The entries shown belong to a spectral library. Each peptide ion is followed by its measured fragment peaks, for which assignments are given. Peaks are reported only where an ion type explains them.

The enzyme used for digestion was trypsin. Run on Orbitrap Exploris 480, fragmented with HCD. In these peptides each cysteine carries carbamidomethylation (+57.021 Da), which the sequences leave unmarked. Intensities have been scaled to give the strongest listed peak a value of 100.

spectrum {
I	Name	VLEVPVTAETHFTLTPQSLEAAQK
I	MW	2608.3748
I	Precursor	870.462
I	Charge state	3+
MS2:
[101.071, 4] Q immonium
[102.055, 3] E immonium
[120.081, 5] F immonium
[129.102, 7] y1-H2O
[147.113, 5] y1
[169.133, 7] internal-VP-CO
[183.113, 6] internal-VT-H2O
[185.164, 68] a2
[197.129, 6] internal-VP
[201.122, 11] internal-VT
[213.159, 76] b2
[215.139, 3] internal-TL
[226.118, 2] internal-PQ
[229.117, 8] internal-EV
[243.132, 10] internal-LE
[257.161, 3] y2-H2O
[258.144, 4] y2-NH3
[275.170, 4] y2
[298.177, 2] internal-PVT
[314.207, 5] a3
[324.192, 2] b3-H2O
[342.201, 100] b3
[346.209, 5] y3
[413.276, 12] a4
[417.247, 7] y4
[439.255, 2] internal-LEVP
[441.269, 17] b4
[486.263, 4] y9 2+
[498.257, 3] internal-PVTAE
[546.289, 6] y5
[599.301, 4] internal-PVTAET
[626.313, 3] internal-PQSLEA
[746.408, 4] y7
[874.454, 2] y8
[936.481, 3] y17 2+
[971.513, 29] y9
[1072.561, 13] y10
[1076.060, 3] y20-H2O 2+
[1076.558, 7] y20-NH3 2+
[1085.074, 45] y20 2+
[1134.590, 6] y21 2+
[1135.095, 12] y21 2+ isotope
[1185.638, 5] y11
[1190.131, 3] y22-H2O 2+
[1190.608, 2] y22-NH3 2+
[1286.707, 10] y12
[1433.758, 7] y13
[1570.836, 4] y14
[1671.873, 3] y15
}
P(correct): 0.99

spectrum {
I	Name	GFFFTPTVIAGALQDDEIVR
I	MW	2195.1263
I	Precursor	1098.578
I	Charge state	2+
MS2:
[120.081, 73] F immonium
[175.118, 16] y1
[205.096, 16] b2
[280.166, 16] internal-PTV-H2O
[298.175, 15] internal-PTV
[352.166, 64] b3
[396.194, 18] internal-FFT
[499.240, 13] b4
[516.310, 25] y4
[572.290, 23] a5
[582.263, 19] b5-H2O
[600.280, 25] b5
[631.330, 14] y5
[874.431, 20] y7
[879.447, 18] b8-H2O
[897.467, 14] b8
[987.525, 22] y8
[1115.566, 87] y10
[1186.605, 69] y11
[1187.604, 91] y11 isotope
[1299.685, 59] y12
[1300.697, 76] y12 isotope
[1579.831, 14] y15-NH3
[1596.869, 100] y15
}
P(correct): 0.90

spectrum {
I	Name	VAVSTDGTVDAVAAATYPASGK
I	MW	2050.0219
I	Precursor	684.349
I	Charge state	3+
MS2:
[129.102, 70] y1-H2O
[136.076, 26] Y immonium
[143.117, 26] a2
[147.112, 15] y1
[171.112, 68] b2
[270.180, 16] b3
[459.255, 100] y5
[459.736, 20] y10-H2O 2+
[622.317, 41] y6
[713.342, 16] b8-H2O
[723.366, 60] y7
[794.403, 68] y8
[865.438, 50] y9
[918.470, 42] y10-H2O
[936.476, 61] y10
[945.452, 33] b10
[998.474, 22] b11-H2O
[1016.491, 50] b11
}
P(correct): 0.99